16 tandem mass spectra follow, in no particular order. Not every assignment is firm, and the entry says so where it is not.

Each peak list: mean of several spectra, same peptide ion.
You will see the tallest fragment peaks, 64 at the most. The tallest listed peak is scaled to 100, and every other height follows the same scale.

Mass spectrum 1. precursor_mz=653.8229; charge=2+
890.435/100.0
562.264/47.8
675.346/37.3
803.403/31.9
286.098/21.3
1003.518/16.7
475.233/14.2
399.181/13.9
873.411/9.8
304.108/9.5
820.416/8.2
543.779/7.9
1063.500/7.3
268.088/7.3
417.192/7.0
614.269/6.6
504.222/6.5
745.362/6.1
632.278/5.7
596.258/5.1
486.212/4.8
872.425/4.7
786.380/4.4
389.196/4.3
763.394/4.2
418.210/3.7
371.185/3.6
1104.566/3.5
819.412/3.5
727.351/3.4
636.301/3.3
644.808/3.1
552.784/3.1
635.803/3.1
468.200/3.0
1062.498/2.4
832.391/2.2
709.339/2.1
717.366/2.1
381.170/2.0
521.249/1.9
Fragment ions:
- 418.210: y3
- 475.233: y4
- 562.264: y5
- 675.346: y6
- 803.403: y7
- 890.435: y8
- 1003.518: y9
- 1104.566: y10
- 552.784: y10++
- 304.108: b3
- 417.192: b4
- 504.222: b5
- 632.278: b6
- 745.362: b7
- 832.391: b8
- 786.380: y7-NH3
- 872.425: y8-H2O
- 873.411: y8-NH3
- 543.779: y10-H2O++
- 286.098: b3-H2O
- 399.181: b4-H2O
- 486.212: b5-H2O
- 614.269: b6-H2O
- 727.351: b7-H2O
- 389.196: a4
- 717.366: a7
- 644.808: precursor-H2O++
Sequence: DSTISQISGGWR - very strong, 99%
PTMs: none
Molecular formula: C55H87N17O20

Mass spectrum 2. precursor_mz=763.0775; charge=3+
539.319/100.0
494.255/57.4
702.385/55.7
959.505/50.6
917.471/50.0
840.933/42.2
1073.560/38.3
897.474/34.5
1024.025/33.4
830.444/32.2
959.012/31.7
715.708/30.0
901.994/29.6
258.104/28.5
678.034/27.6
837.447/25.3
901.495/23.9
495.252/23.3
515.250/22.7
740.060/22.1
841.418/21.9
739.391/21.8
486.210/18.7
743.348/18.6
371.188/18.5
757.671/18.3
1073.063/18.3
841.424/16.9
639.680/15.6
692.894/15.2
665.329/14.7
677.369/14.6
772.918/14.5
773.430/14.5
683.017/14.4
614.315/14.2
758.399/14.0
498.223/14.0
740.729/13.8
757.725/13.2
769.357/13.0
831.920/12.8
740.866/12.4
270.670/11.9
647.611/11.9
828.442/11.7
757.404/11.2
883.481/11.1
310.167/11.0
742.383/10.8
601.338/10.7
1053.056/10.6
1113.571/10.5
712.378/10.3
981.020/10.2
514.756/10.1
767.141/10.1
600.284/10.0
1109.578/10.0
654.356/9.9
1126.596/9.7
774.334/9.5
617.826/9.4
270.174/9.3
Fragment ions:
- 310.167: y2
- 494.255: y4
- 772.918: y13++
- 837.447: y14++
- 901.495: y15++
- 959.012: y16++
- 677.369: y17+++
- 1073.063: y18++
- 715.708: y18+++
- 739.391: y19+++
- 258.104: b3
- 371.188: b4
- 486.210: b5
- 614.315: b6
- 743.348: b7
- 740.866: b13++
- 840.933: b15++
- 897.474: b16++
- 828.442: y14-H2O++
- 831.920: b15-H2O++
- 495.252: y4 isotope
- 773.430: y13++ isotope
- 841.424: b15++ isotope
- 901.994: y15++ isotope
- 959.505: y16++ isotope
- 1073.560: y18++ isotope
Sequence: AADLDKEERPEILSLLPSYK - very strong, 99%
PTMs: none
Molecular formula: C102H167N25O34

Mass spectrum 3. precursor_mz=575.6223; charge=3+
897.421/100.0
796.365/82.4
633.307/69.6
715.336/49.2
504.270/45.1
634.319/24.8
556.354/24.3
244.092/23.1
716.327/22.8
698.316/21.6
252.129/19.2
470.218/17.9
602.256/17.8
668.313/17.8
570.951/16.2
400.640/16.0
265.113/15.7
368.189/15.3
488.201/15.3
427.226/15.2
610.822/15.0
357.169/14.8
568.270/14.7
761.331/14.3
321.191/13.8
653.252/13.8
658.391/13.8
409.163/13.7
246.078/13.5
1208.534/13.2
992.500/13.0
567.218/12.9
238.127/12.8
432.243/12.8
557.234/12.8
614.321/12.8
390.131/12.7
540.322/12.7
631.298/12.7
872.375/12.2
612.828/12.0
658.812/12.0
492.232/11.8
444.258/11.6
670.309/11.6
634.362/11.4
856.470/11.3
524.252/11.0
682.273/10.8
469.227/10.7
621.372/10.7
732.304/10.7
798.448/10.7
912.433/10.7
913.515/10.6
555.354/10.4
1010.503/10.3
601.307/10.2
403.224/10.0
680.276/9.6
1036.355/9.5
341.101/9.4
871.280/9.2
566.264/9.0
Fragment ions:
- 403.224: y3
- 504.270: y4
- 633.307: y5
- 796.365: y6
- 897.421: y7
- 1010.503: y8
- 244.092: b2
- 357.169: b3
- 488.201: b4
- 602.256: b5
- 715.336: b6
- 992.500: y8-H2O
- 610.822: y10-NH3++
- 698.316: b6-NH3
- 912.433: b8-NH3
- 265.113: TY internal
- 634.319: y5 isotope
Sequence: DQLMNLLTYETVER - very strong, 99%
PTMs: none
Molecular formula: C74H121N19O26S

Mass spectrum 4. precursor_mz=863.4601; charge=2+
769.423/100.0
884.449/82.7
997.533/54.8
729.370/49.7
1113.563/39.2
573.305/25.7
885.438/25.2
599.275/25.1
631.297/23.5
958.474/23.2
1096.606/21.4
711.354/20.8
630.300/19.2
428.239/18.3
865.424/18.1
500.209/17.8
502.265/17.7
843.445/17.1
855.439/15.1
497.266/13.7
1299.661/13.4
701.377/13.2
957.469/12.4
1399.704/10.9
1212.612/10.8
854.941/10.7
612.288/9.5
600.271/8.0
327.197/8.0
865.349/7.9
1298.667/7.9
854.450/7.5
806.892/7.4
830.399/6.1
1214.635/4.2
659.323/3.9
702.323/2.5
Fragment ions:
- 502.265: y5
- 573.305: y6
- 769.423: y8
- 884.449: y9
- 997.533: y10
- 1096.606: y11
- 1298.667: y13
- 1399.704: y14
- 327.197: b4
- 428.239: b5
- 630.300: b7
- 729.370: b8
- 957.469: b10
- 497.266: b6-H2O
- 612.288: b7-H2O
- 711.354: b8-H2O
- 701.377: a8
- 854.450: precursor-H2O++
- 854.941: precursor-NH3++
- 855.439: precursor-NH3++ isotope
- 885.438: y9 isotope
Sequence: AALATSDVLDPVAAANAR - strong, 90%
PTMs: none
Molecular formula: C73H124N22O26

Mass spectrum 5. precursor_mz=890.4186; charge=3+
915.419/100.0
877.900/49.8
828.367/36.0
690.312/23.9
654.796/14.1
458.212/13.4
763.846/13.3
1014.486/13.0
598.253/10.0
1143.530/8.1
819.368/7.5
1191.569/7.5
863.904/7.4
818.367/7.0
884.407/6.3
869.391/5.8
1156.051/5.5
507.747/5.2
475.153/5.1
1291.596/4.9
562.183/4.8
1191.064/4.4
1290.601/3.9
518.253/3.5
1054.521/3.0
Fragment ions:
- 518.253: y4
- 818.367: y7
- 915.419: y8
- 458.212: y8++
- 1014.486: y9
- 507.747: y9++
- 1143.530: y10
- 1290.601: y11
- 1054.521: y19++
- 1191.064: y22++
- 475.153: b4
- 562.183: b5
- 598.253: b11++
- 654.796: b12++
- 690.312: b13++
- 763.846: b14++
- 828.367: b15++
- 877.900: b16++
- 819.368: b15-H2O++
- 869.391: b16-NH3++
- 884.407: precursor-H2O+++
- 1191.569: y22++ isotope
- 1291.596: y11 isotope
Sequence: C[Carbamidomethyl]QADSPNTHIALAFEVPGGWNQEK - strong, 90%
PTMs: carbamidomethylation on C1
Molecular formula: C116H173N33O38S

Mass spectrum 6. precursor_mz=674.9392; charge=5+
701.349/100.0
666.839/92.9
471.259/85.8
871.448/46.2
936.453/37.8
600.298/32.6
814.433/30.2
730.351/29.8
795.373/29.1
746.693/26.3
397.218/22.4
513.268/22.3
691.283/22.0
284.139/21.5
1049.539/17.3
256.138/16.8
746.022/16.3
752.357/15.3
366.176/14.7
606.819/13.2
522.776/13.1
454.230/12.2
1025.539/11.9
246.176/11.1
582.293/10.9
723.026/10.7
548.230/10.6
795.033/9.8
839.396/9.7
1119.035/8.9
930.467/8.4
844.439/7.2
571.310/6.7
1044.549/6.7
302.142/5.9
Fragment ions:
- 471.259: y4
- 600.298: y5
- 701.349: y6
- 814.433: y7
- 871.448: y8
- 366.176: b3
- 730.351: b6
- 930.467: b8
- 795.373: b14++
- 723.026: b19+++
- 454.230: y4-NH3
- 582.293: y5-H2O
- 1025.539: b9-H2O
- 513.268: b9-H2O++
- 1119.035: b20-NH3++
Sequence: DHILNHLSIPAAC[Carbamidomethyl]FTHPEISM[Oxidation]VGLTEPQAR - strong, 90%
PTMs: carbamidomethylation on C13 and oxidation on M21
Molecular formula: C147H232N42O45S2

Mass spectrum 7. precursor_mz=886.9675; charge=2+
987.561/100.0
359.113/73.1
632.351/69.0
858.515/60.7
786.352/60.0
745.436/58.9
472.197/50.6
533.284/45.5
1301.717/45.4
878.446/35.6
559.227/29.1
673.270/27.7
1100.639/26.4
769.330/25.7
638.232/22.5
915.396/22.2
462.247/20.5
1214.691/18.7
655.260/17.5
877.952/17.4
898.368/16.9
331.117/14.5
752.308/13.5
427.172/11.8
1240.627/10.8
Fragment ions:
- 462.247: y4
- 533.284: y5
- 632.351: y6
- 745.436: y7
- 858.515: y8
- 987.561: y9
- 1100.639: y10
- 1214.691: y11
- 1301.717: y12
- 359.113: b3
- 472.197: b4
- 559.227: b5
- 673.270: b6
- 786.352: b7
- 915.396: b8
- 1240.627: b11
- 655.260: b6-H2O
- 769.330: b7-NH3
- 898.368: b8-NH3
- 331.117: a3
- 877.952: precursor-H2O++
- 878.446: precursor-NH3++
Sequence: DNELSNIEIIVADISK - very strong, 99%
PTMs: none
Molecular formula: C76H129N19O29

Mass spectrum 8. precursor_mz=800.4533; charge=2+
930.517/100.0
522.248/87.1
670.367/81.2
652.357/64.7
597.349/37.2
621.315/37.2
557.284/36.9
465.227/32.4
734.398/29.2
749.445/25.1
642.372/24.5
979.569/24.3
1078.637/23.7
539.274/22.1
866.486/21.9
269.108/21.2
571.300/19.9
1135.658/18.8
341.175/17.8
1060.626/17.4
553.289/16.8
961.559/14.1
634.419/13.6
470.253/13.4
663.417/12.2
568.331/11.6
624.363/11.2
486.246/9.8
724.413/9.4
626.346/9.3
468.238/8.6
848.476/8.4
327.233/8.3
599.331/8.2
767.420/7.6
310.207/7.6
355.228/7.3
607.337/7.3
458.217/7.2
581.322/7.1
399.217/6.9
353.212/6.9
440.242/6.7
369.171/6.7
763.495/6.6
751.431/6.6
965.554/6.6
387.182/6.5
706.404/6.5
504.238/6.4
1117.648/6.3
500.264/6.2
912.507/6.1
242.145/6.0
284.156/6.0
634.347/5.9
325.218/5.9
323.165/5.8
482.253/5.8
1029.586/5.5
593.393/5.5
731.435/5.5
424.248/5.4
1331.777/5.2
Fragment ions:
- 269.108: y2
- 465.227: y4
- 522.248: y5
- 621.315: y6
- 734.398: y7
- 930.517: y9
- 1029.586: y10
- 242.145: b3
- 355.228: b4
- 470.253: b5
- 571.300: b6
- 670.367: b7
- 767.420: b8
- 866.486: b9
- 979.569: b10
- 1078.637: b11
- 1135.658: b12
- 1331.777: b14
- 504.238: y5-H2O
- 912.507: y9-H2O
- 553.289: b6-H2O
- 652.357: b7-H2O
- 848.476: b9-H2O
- 961.559: b10-H2O
- 1060.626: b11-H2O
- 1117.648: b12-H2O
- 327.233: a4
- 642.372: a7
- 284.156: PVS internal
- 310.207: PVL internal
- 341.175: GPVS internal
- 353.212: VGPV internal
- 387.182: GIDT internal
- 399.217: LGID internal
Sequence: ALGIDTVPVLVGPVSY - very strong, 99%
PTMs: none
Molecular formula: C75H122N16O22

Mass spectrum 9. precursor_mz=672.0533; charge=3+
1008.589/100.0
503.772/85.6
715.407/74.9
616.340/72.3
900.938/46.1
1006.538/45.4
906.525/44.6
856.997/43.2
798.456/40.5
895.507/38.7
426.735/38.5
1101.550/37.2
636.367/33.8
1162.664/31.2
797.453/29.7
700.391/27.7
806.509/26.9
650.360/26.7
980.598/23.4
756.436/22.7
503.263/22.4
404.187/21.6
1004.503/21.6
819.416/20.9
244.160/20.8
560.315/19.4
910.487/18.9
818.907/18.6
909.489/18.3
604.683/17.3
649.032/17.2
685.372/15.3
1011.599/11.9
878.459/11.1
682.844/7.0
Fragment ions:
- 244.160: y2
- 404.187: y3
- 503.263: y4
- 616.340: y5
- 715.407: y6
- 426.735: y7++
- 909.489: y8
- 1006.538: y9
- 503.772: y9++
- 560.315: y10++
- 856.997: y15++
- 906.525: y16++
- 604.683: y16+++
- 685.372: b6
- 895.507: b8
- 1008.589: b9
- 1162.664: b11
- 650.360: b12++
- 756.436: b14++
- 797.453: b15-NH3++
- 980.598: a9
- 910.487: y8 isotope
Sequence: AMVNLRPLLPGHVLVC[Carbamidomethyl]PK - very strong, 99%
PTMs: carbamidomethylation on C16
Molecular formula: C91H156N26O21S2

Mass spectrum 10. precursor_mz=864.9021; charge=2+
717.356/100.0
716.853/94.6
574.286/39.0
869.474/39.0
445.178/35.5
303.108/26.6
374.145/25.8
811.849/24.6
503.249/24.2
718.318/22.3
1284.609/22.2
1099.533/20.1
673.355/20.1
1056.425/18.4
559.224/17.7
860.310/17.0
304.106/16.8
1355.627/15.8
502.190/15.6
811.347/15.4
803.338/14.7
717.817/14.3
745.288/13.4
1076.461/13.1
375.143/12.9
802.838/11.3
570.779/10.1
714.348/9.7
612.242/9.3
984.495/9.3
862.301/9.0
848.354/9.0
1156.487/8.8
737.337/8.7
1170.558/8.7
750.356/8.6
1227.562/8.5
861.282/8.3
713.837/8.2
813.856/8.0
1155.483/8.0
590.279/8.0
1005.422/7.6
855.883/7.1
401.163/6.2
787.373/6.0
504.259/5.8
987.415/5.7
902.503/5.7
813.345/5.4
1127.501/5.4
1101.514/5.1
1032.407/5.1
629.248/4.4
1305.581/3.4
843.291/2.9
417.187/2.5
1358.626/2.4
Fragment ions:
- 503.249: y4
- 574.286: y5
- 673.355: y6
- 869.474: y8
- 984.495: y9
- 1099.533: y10
- 1170.558: y11
- 1227.562: y12
- 1284.609: y13
- 1355.627: y14
- 713.837: y15++
- 303.108: b3
- 374.145: b4
- 445.178: b5
- 502.190: b6
- 559.224: b7
- 745.288: b9
- 860.310: b10
- 1056.425: b12
- 1155.483: b13
- 612.242: b8-H2O
- 417.187: a5
- 1127.501: a13
- 855.883: precursor-H2O++
- 375.143: b4 isotope
- 504.259: y4 isotope
- 714.348: y15++ isotope
- 1156.487: b13 isotope
Sequence: C[Carbamidomethyl]AAAAGGADDPVVANN[Deamidated]VR - weak, 50%; alternatively C[Carbamidomethyl]AAAAGGADDPVVAN[Deamidated]NVR - weak, 45%
These differ only in where the modification sits.

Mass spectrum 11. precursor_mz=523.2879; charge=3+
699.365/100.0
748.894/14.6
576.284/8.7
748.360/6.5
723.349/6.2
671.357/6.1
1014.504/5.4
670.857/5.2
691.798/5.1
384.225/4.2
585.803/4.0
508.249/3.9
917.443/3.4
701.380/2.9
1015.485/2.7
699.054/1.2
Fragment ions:
- 576.284: y4
- 723.349: y5
- 917.443: y7
- 1014.504: y8
- 585.803: y9++
- 670.857: y11++
- 699.365: y12++
- 748.894: y13++
- 384.225: GGLR internal
- 671.357: y11++ isotope
Sequence: AVGGLRPPPFSQWR - very strong, 99%
PTMs: none
Molecular formula: C73H110N22O17

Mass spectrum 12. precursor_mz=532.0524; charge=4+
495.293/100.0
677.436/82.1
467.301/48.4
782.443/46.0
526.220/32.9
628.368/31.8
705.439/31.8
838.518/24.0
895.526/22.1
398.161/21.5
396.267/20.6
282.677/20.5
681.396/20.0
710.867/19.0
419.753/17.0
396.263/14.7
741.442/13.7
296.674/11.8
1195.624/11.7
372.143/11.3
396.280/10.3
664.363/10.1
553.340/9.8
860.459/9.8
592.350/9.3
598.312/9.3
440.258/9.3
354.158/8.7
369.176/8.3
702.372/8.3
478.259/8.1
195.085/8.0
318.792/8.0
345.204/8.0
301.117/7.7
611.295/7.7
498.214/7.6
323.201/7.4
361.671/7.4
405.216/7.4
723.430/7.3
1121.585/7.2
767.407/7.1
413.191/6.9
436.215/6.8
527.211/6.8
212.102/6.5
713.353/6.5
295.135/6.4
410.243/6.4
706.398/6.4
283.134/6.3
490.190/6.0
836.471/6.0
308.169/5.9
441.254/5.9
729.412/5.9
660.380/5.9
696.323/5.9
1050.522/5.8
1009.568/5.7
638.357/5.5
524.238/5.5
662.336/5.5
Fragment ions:
- 440.258: y4
- 553.340: y5
- 681.396: y6
- 782.443: y7
- 895.526: y8
- 1195.624: y11
- 598.312: y11++
- 662.336: y13++
- 710.867: y14++
- 767.407: y15++
- 495.293: b5
- 592.350: b6
- 296.674: b6++
- 705.439: b7
- 660.380: b20+++
- 664.363: y6-NH3
- 1121.585: y10-NH3
- 702.372: y14-NH3++
- 478.259: b5-NH3
- 467.301: a5
- 677.436: a7
- 283.134: PGAG internal
- 308.169: LGH internal
- 372.143: AGN[Deamidated]Q internal
- 398.161: PGAGN[Deamidated] internal
- 526.220: PGAGN[Deamidated]Q internal
- 441.254: y4 isotope
Sequence: AGRPIPIPGAGN[Deamidated]QITQLGHVK - moderate, 75%; alternatively AGRPIPIPGAGNQ[Deamidated]ITQLGHVK - very weak, 25%
These differ only in where the modification sits.

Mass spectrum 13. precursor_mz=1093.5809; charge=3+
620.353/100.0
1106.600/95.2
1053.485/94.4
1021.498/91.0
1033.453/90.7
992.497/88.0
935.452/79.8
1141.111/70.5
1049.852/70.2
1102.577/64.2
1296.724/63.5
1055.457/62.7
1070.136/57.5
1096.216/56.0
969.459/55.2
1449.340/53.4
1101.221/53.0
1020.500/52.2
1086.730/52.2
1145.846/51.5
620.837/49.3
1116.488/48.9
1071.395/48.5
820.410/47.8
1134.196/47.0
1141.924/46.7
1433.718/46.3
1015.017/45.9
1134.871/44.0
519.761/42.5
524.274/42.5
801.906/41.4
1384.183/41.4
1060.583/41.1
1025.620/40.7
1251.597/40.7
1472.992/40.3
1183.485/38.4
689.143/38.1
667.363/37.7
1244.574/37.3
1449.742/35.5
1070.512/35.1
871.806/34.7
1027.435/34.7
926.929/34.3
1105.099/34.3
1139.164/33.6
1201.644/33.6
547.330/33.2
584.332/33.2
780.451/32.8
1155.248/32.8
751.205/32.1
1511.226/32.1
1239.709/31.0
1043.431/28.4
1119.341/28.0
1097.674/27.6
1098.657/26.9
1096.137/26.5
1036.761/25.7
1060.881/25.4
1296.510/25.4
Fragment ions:
- 584.332: y6
- 780.451: y8
- 1239.709: y13
- 620.353: y13++
- 1296.724: y14
- 1105.099: y24++
- 1070.512: b11
- 935.452: b20++
- 1020.500: b22++
- 1053.485: b11-NH3
- 926.929: b20-NH3++
Sequence: AQALSQGQSQAPSPPHAAAALGPPPPAPVAPPATK - weak, 60%; alternatively anything else - weak, 40%

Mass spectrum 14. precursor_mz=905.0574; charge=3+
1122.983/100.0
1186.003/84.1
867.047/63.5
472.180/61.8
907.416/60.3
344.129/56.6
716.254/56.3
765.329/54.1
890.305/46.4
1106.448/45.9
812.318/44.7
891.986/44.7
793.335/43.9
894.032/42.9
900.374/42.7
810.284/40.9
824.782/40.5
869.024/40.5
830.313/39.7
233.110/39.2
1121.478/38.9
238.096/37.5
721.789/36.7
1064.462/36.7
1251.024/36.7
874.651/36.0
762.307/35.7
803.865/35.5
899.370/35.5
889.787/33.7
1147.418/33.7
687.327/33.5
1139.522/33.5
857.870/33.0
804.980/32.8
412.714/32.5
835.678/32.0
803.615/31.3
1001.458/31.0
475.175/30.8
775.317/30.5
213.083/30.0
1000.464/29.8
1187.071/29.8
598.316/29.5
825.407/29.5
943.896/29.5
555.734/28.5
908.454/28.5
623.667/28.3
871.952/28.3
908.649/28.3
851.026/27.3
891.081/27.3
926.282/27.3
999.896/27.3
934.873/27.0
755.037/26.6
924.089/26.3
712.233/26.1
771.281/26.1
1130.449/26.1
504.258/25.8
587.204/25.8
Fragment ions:
- 793.335: y15++
- 1121.478: y21++
- 1251.024: y23++
- 213.083: b2
- 344.129: b3
- 472.180: b4
- 587.204: b5
- 716.254: b6
- 812.318: b7-NH3
- 899.370: precursor-NH3+++
Sequence: DPMQDELGNQGHVSMNNEDVGGQNK - strong, 90%
PTMs: none
Molecular formula: C107H169N35O44S2

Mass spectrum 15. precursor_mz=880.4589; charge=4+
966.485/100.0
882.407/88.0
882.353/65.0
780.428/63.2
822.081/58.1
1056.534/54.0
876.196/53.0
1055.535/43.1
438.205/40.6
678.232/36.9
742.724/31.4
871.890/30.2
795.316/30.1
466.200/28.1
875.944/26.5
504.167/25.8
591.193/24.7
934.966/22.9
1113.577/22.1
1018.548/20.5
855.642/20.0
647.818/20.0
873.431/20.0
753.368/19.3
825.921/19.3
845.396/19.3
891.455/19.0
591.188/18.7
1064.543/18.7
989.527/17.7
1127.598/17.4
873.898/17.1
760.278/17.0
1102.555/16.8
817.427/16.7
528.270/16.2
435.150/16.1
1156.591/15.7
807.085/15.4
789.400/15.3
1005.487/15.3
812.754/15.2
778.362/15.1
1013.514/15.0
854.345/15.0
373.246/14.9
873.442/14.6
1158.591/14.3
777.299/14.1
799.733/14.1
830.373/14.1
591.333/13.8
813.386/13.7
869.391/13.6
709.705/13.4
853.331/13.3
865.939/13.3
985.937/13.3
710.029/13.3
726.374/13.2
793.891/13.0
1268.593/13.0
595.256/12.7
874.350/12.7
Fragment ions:
- 1055.535: y10
- 528.270: y10++
- 1156.591: y11
- 934.966: y17++
- 1018.548: y28+++
- 1102.555: y30+++
- 466.200: b5
- 789.400: b8
- 989.527: b10
- 825.921: b16++
- 709.705: b20+++
- 1113.577: b21++
- 742.724: b21+++
- 822.081: b23+++
- 873.442: b25+++
- 817.427: b16-NH3++
- 865.939: b17-NH3++
- 438.205: a5
- 875.944: precursor-H2O++++
- 876.196: precursor-NH3++++
- 710.029: b20+++ isotope
- 1056.534: y10 isotope
Sequence: AAADHPLLTVHPQEAVPHLEVHTPGQGLADIER - strong, 90%
PTMs: none
Molecular formula: C155H244N46O48

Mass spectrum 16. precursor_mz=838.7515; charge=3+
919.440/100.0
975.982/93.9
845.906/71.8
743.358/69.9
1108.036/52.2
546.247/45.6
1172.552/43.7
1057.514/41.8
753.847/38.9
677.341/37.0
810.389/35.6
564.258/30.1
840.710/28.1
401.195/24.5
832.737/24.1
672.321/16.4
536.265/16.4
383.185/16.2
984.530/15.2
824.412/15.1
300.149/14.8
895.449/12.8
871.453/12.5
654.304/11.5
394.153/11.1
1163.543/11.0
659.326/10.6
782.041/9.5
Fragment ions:
- 743.358: y7
- 871.453: y8
- 984.530: y9
- 672.321: y12++
- 753.847: y13++
- 810.389: y14++
- 845.906: y15++
- 919.440: y16++
- 975.982: y17++
- 1057.514: y18++
- 1108.036: y19++
- 1172.552: y20++
- 782.041: y20+++
- 300.149: b3
- 401.195: b4
- 564.258: b5
- 677.341: b6
- 824.412: b7
- 895.449: b8
- 1163.543: y20-H2O++
- 383.185: b4-H2O
- 546.247: b5-H2O
- 659.326: b6-H2O
- 536.265: a5
- 832.737: precursor-H2O+++
- 394.153: ETY internal
Sequence: AVETYLFALYDEDLKPGPTSER - very strong, 99%
PTMs: none
Molecular formula: C114H172N26O38

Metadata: The sample is from Zea mays. The experiment used CID for fragmentation.